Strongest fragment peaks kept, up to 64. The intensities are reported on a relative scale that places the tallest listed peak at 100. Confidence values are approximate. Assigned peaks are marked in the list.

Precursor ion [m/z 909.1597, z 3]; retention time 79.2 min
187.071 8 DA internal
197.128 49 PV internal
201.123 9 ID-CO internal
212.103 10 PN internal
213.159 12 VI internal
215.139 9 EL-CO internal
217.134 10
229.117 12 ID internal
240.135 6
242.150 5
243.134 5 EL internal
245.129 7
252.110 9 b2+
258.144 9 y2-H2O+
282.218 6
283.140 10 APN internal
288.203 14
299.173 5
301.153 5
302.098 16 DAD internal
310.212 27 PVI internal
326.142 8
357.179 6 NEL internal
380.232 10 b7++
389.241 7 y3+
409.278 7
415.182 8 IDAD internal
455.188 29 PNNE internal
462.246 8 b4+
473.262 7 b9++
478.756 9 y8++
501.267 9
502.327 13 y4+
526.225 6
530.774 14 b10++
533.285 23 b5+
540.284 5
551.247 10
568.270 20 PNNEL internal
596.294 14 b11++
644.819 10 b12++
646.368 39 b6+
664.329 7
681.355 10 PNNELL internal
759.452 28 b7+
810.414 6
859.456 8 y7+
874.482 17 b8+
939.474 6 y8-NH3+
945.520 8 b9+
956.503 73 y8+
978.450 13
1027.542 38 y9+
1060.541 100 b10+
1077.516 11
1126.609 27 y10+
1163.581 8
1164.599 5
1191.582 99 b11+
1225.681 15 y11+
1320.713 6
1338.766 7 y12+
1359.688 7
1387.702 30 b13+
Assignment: H(cam)GPLALIDADMPVIVVAPNNELLEK
Estimated probability: 0.55
Alternatives: (cam)-HGPLALIDADMPVIVVAPNNELLEK (0.10); something unlisted (0.35)
Precursor neutral mass: 2724.457 Da

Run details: Taxon: Escherichia coli. Digestion protease: trypsin. The mass spectrometer used was Q Exactive, with HCD as the fragmentation method.